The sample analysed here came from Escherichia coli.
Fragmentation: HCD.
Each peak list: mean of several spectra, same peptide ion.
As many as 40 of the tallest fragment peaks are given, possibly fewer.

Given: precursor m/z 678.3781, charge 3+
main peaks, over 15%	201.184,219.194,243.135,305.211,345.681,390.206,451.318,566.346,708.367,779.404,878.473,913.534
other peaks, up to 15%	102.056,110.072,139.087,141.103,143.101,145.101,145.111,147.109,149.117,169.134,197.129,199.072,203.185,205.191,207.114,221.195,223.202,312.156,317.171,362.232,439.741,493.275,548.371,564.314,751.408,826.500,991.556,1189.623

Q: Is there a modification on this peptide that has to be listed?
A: Yes. Present: an iTRAQ 8-plex tag on the N-terminus and an iTRAQ 8-plex tag on K14.

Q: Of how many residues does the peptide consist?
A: Its length is 14 residues.

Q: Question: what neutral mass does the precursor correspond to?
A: 2032.112 Da, found by subtracting 1.00728 from the m/z and multiplying the difference by 3.

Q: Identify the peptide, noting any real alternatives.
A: [+304.2054]-GMASGAVIESFLDK[+304.2054], near certain

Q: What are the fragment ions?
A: 102.06 is immonium E, 243.14 is internal IE, 305.21 is tag ion, 362.23 is b1, 451.32 is y1, 493.28 is b2, 564.31 is b3, 566.35 is y2, 708.37 is b5, 751.41 is a6, 779.40 is b6, 826.50 is y4, 878.47 is b7, 913.53 is y5, 991.56 is b8, 1189.62 is b10-H2O

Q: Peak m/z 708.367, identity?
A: m/z 708.367 corresponds to b5, i.e. the first 5 residues (GMASG), charge 1+.

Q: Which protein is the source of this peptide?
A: Translation initiation factor IF-2 (infB, P0A705), residues 563 to 576.

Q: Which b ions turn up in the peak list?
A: b1, b2, b3, b5, b6, b7 and b8.